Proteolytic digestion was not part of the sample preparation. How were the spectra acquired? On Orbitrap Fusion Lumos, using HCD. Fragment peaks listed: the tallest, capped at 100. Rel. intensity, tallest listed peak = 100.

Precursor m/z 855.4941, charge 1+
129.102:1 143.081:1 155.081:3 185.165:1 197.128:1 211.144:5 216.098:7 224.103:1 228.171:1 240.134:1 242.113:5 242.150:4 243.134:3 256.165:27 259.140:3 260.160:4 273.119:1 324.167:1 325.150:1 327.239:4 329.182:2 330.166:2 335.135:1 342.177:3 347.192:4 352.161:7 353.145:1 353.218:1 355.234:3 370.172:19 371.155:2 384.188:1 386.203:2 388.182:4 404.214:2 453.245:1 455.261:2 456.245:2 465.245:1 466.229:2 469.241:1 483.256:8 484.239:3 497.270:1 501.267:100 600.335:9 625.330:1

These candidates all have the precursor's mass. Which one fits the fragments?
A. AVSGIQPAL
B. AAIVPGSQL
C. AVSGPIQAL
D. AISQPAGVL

Chosen: B (AAIVPGSQL). b and y ions that find a matching peak: 0 for A, 8 for B, 0 for C and 2 for D.

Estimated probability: 0.99
Ions assigned: 143.081 -> b2+, 155.081 -> int PG, 197.128 -> int VP, 216.098 -> int SQ, 224.103 -> int PGS-H2O, 228.171 -> a3+, 242.113 -> int PGS, 242.150 -> y2-H2O+, 256.165 -> b3+, 260.160 -> y2+, 273.119 -> int GSQ, 327.239 -> a4+, 329.182 -> y3-H2O+, 347.192 -> y3+, 355.234 -> b4+, 370.172 -> int PGSQ, 386.203 -> y4-H2O+, 404.214 -> y4+, 483.256 -> y5-H2O+, 484.239 -> y5-NH3+, 501.267 -> y5+, 600.335 -> y6+